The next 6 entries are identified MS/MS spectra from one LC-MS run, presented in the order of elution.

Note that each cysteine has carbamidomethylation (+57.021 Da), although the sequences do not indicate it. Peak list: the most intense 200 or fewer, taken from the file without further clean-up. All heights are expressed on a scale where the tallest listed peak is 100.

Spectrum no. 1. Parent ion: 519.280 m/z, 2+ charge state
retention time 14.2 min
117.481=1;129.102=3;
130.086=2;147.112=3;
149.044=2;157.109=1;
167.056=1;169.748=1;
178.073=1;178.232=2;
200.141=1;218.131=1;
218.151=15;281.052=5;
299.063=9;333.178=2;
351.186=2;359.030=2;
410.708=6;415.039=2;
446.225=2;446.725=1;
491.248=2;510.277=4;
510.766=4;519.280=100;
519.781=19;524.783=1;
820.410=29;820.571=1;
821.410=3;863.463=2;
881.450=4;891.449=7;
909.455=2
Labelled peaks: precursor²⁺ at 519.280, b8 at 820.410, precursor²⁺ isotope at 519.781, y2 at 218.151, b9 at 891.449, b8²⁺ at 410.708, precursor-H2O²⁺ at 510.277, precursor-NH3²⁺ at 510.766, y9 at 881.450, y1 at 147.112, b8 isotope at 821.410, y1-H2O at 129.102, b9²⁺ at 446.225, y5 at 491.248, b3 at 351.186, y3 at 333.178, y1-NH3 at 130.086, y2-H2O at 200.141, b9²⁺ isotope at 446.725
Candidate peptides: {"RHGPVSADAK": 0.99}

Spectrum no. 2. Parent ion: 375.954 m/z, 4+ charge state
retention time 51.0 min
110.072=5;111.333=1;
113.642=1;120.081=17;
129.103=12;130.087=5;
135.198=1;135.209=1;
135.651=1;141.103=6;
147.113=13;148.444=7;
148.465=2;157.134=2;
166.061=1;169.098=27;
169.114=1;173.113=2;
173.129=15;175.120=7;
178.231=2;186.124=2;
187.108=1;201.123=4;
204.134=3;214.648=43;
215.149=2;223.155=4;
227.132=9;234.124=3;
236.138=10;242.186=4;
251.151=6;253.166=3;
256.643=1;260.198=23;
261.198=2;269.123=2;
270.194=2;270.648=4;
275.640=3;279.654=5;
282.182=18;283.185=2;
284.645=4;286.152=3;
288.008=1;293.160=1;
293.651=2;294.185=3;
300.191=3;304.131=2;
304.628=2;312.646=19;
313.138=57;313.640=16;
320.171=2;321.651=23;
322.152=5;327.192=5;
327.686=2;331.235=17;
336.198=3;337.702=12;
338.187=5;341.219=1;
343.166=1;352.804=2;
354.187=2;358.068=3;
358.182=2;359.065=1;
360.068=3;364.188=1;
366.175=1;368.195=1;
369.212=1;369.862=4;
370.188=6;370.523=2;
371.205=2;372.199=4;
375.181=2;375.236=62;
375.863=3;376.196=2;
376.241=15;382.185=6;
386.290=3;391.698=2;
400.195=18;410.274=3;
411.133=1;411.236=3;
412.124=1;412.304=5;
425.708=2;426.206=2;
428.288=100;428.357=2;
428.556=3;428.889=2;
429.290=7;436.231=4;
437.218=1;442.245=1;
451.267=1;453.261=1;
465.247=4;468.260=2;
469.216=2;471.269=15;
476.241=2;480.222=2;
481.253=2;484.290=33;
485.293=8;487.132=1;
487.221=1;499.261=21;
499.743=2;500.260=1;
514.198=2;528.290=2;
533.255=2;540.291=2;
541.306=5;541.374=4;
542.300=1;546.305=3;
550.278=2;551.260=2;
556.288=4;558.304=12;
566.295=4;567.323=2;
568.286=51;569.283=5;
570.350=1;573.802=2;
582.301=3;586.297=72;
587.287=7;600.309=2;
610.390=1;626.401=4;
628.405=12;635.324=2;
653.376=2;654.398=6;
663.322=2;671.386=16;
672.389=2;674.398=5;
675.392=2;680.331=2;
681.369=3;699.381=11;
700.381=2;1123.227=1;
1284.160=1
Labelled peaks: imm(F) at 120.081, a2 at 173.129, y1 at 147.113, y6²⁺ at 337.702, y1-H2O at 129.103, y6 at 674.398, y1-NH3 at 130.087, imm(H) at 110.072, b3 at 338.187, b2 at 201.123, b5 at 566.295, y5²⁺ at 294.185, y2 at 204.134, y3-NH3 at 300.191, y7²⁺ at 411.236, b3-H2O at 320.171, y8²⁺ at 468.260, b6 at 680.331, b6-NH3 at 663.322, y10-NH3²⁺ at 573.802, y2-H2O at 186.124, b4 at 451.267, y2-NH3 at 187.108
Candidate peptides: {"SLHLDNFSNRIGK": 0.90}
Probably co-isolated: ERGGVSLPALK, 3+, precursor 376.23. Ions: y2 at 260.198, b2 at 286.152, y3 at 331.235, b4 at 400.195, y4 at 428.288, b5 at 499.261, y5 at 541.374, b6 at 586.297, y6 at 628.405, b7 at 699.381

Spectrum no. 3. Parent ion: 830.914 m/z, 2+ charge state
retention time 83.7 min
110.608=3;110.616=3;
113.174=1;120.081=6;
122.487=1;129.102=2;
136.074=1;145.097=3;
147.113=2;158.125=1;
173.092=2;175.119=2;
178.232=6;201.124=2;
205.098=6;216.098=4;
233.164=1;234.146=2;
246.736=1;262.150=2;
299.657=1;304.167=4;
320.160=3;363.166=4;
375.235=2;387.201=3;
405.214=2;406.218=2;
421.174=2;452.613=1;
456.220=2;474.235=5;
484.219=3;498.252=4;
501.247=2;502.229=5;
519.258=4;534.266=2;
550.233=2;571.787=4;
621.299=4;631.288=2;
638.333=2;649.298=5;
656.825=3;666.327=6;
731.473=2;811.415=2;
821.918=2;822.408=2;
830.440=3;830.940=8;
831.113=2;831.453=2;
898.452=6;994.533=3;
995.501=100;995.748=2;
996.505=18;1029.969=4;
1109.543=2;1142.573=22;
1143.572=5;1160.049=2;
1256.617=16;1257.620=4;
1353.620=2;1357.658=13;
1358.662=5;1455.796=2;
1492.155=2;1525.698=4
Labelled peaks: y8 at 995.501, y9 at 1142.573, y8 isotope at 996.505, y10 at 1256.617, y11 at 1357.658, b6 at 666.327, imm(F) at 120.081, y7 at 898.452, b2 at 205.098, y11 isotope at 1358.662, b5-NH3 at 502.229, b6-NH3 at 649.298, y9 isotope at 1143.572, y10 isotope at 1257.620, y8²⁺ at 498.252, internal TN at 216.098, b5 at 519.258, internal TNF at 363.166, b3 at 304.167, y9²⁺ at 571.787, b4-H2O at 387.201, precursor-H2O²⁺ at 821.918, precursor-NH3²⁺ at 822.408, internal VT at 201.124, y2 at 262.150, y1 at 175.119, y3 at 375.235, a6 at 638.333, y6 at 811.415, b5-H2O at 501.247, b4 at 405.214, imm(Y) at 136.074
Candidate peptides: {"FGVTNFPSCYLLSR": 0.99}

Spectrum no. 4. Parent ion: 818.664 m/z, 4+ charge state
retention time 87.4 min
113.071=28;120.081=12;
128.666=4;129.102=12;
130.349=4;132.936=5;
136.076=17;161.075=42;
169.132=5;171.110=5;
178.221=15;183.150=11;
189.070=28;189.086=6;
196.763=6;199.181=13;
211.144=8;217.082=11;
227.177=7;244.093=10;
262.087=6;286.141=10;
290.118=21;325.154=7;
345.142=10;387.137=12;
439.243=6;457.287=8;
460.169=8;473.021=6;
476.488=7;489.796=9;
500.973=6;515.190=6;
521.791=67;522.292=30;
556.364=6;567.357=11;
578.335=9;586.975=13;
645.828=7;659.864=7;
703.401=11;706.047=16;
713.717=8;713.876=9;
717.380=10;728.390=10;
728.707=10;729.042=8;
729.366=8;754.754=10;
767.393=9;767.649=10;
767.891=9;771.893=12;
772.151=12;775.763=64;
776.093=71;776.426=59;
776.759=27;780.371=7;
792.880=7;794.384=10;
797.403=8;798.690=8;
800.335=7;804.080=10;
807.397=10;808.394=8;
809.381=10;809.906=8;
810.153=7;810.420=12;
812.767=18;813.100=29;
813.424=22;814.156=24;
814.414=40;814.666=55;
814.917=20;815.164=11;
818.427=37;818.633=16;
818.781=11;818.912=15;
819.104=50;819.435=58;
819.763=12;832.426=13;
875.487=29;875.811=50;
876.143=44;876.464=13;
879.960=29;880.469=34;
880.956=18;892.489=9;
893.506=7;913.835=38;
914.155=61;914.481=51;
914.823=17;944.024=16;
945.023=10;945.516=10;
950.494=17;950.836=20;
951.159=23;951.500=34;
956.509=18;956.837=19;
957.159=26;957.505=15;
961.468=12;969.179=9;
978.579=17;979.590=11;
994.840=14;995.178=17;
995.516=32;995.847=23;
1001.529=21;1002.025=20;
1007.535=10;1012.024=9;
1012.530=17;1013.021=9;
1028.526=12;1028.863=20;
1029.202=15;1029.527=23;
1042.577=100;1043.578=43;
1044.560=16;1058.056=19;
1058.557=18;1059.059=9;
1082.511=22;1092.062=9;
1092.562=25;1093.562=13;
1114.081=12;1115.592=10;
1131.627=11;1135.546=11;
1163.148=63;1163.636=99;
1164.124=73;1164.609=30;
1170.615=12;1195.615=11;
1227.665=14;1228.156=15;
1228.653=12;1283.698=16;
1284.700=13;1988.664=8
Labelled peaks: y9 at 1042.577, y20³⁺ isotope at 776.093, y9²⁺ at 521.791, y20³⁺ at 775.763, y20²⁺ at 1163.148, y20³⁺ 2nd isotope at 776.426, precursor-NH3⁴⁺ isotope at 814.666, y9 isotope at 1043.578, a2 at 161.075, precursor-NH3⁴⁺ at 814.414, y24³⁺ at 913.835, y15²⁺ isotope at 880.469, y26³⁺ 2nd isotope at 995.516, y9²⁺ isotope at 522.292, y15²⁺ at 879.960, y23³⁺ at 875.487, b2 at 189.070, y20³⁺ 3rd isotope at 776.759, precursor-H2O⁴⁺ at 814.156, y26³⁺ 3rd isotope at 995.847, y17²⁺ at 1001.529, b3 at 290.118, precursor-NH3⁴⁺ 2nd isotope at 814.917, y17²⁺ isotope at 1002.025, y27³⁺ isotope at 1028.863, y18²⁺ at 1058.056, y25³⁺ isotope at 956.837, y25³⁺ at 956.509, y18²⁺ isotope at 1058.557, y9-CH4SO at 978.579, y26³⁺ isotope at 995.178, imm(Y) at 136.076, y16²⁺ at 944.024, y27³⁺ 2nd isotope at 1029.202, y21²⁺ isotope at 1228.156, y26³⁺ at 994.840, y21²⁺ at 1227.665, y15³⁺ at 586.975, y7 at 832.426, y21²⁺ 2nd isotope at 1228.653, y1-H2O at 129.102, y27³⁺ at 1028.526, b4-H2O at 387.137, precursor-NH3⁴⁺ 3rd isotope at 815.164, y6 at 703.401, y9-CH4SO isotope at 979.590, internal TDQ at 345.142, y12²⁺ at 717.380, internal DGL at 286.141, y10²⁺ at 578.335, y18²⁺ 2nd isotope at 1059.059, y9-CH4SO²⁺ at 489.796, y4 at 457.287, internal TDQD at 460.169, b8-H2O at 800.335, y11²⁺ at 659.864, b5-H2O at 515.190, y5 at 556.364
Candidate peptides: {"GMTDQDGLEPIIDKPLDDYLPLEM[Oxidation]VGPRK": 0.99}

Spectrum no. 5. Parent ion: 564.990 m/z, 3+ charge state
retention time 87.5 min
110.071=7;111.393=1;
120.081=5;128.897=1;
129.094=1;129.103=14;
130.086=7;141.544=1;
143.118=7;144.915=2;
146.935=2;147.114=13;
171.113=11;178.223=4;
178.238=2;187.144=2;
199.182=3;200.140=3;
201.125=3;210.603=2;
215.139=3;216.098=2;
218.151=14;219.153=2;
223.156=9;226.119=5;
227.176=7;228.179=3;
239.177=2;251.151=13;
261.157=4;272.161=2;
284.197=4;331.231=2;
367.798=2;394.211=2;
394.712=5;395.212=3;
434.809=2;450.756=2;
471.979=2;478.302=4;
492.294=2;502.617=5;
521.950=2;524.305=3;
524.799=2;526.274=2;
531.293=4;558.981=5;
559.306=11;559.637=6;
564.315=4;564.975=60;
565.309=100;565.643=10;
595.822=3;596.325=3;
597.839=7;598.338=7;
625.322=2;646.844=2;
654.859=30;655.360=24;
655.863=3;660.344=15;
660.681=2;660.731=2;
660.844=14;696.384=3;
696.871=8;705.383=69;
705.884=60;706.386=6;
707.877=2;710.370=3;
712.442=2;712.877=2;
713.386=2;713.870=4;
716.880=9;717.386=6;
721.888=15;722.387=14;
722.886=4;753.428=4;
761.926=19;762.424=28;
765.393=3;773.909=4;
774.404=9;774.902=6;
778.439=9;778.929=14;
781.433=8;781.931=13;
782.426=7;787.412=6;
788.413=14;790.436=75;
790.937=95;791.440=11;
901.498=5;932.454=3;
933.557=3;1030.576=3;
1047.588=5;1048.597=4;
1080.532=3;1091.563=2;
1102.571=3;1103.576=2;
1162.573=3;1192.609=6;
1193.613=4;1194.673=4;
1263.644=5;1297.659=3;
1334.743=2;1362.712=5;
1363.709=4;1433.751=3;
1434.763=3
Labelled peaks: y14²⁺ isotope at 790.937, y14²⁺ at 790.436, y12²⁺ at 705.383, y12²⁺ isotope at 705.884, y11²⁺ at 654.859, y13²⁺ isotope at 762.424, y11²⁺ isotope at 655.360, y13²⁺ at 761.926, y2 at 218.151, y1-H2O at 129.103, y14-NH3²⁺ at 781.931, y1 at 147.114, b2 at 171.113, y14²⁺ 2nd isotope at 791.440, precursor-NH3³⁺ at 559.306, y12-NH3²⁺ at 696.871, y14-H2O²⁺ at 781.433, y1-NH3 at 130.086, y14-NH3²⁺ isotope at 782.426, y10²⁺ isotope at 598.338, y10²⁺ at 597.839, a2 at 143.118, y12²⁺ 2nd isotope at 706.386, precursor-NH3³⁺ isotope at 559.637, imm(F) at 120.081, b12 at 1362.712, y9 at 1047.588, precursor-H2O³⁺ at 558.981, y9 isotope at 1048.597, b12 isotope at 1363.709, y4 at 478.302, b3 at 284.197, y10 at 1194.673, y11²⁺ 2nd isotope at 655.863, internal LT at 215.139, y9²⁺ at 524.305, y9-NH3 at 1030.576, y2-H2O at 200.140, y8 at 933.557, y12-H2O²⁺ at 696.384, y2-NH3 at 201.125, internal LT-CO at 187.144, internal GLT at 272.161, y3 at 331.231, internal TN at 216.098, y2 isotope at 219.153
Candidate peptides: {"LGLTNFNAIRDFIAK": 0.99}

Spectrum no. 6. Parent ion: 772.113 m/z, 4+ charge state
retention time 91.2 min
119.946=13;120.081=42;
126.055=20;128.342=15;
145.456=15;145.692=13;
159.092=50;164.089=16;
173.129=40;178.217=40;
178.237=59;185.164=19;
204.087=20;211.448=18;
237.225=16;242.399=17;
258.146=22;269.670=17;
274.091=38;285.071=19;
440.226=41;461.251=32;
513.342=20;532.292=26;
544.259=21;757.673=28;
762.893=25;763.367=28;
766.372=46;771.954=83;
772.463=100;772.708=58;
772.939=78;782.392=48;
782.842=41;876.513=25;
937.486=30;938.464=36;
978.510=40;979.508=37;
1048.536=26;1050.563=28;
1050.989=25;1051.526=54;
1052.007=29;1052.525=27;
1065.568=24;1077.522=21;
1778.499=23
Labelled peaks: imm(W) at 159.092, b6 at 782.392, imm(F) at 120.081, b7²⁺ at 440.226, y12²⁺ at 782.842, b8 at 978.510, b8 isotope at 979.508, y3 at 461.251, y4 at 532.292, y2-NH3 at 258.146
Candidate peptides: {"SFIRDYPVVSIEDPFDQDDWEAWQK": 0.90}

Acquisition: The proteins underwent trypsin digestion. Measured on Orbitrap Fusion Lumos (HCD).